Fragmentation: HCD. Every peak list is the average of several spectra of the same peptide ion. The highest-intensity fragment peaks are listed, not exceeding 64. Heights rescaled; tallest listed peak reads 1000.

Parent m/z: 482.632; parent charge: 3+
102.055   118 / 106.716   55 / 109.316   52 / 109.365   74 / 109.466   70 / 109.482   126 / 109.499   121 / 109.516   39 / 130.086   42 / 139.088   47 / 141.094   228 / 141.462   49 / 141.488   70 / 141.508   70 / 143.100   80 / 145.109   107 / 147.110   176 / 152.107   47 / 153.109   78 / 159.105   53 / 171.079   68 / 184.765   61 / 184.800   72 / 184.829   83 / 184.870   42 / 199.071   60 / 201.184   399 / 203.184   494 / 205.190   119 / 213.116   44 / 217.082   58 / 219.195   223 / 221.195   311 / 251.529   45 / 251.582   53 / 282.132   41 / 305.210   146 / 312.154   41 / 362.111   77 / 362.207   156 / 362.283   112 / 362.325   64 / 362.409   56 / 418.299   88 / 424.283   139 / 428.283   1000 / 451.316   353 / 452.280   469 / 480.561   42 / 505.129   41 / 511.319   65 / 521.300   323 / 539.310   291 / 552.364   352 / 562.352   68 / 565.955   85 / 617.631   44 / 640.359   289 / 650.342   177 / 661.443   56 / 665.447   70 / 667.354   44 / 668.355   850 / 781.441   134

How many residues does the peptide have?
It has 7 residues.

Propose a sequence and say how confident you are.
(+304.21)-FSEILTK(+304.21) (very high)

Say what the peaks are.
102.06 is imm E, 305.21 is cleaved tag, 424.28 is a1, 451.32 is y1, 452.28 is b1, 511.32 is a2, 521.30 is b2-H2O, 539.31 is b2, 552.36 is y2, 640.36 is a3, 650.34 is b3-H2O, 665.45 is y3, 668.36 is b3, 781.44 is b4

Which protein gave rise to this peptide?
Elongation factor 1-alpha 1 (A1, P0DH99), residues 360 to 366 (other genes whose proteins hold it: 3).

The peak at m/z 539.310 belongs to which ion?
The ion b2 gives the peak at m/z 539.310; it corresponds to the first 2 residues (FS), charge 1+.

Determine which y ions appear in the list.
y1, y2 and y3.

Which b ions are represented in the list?
b1, b2, b3 and b4.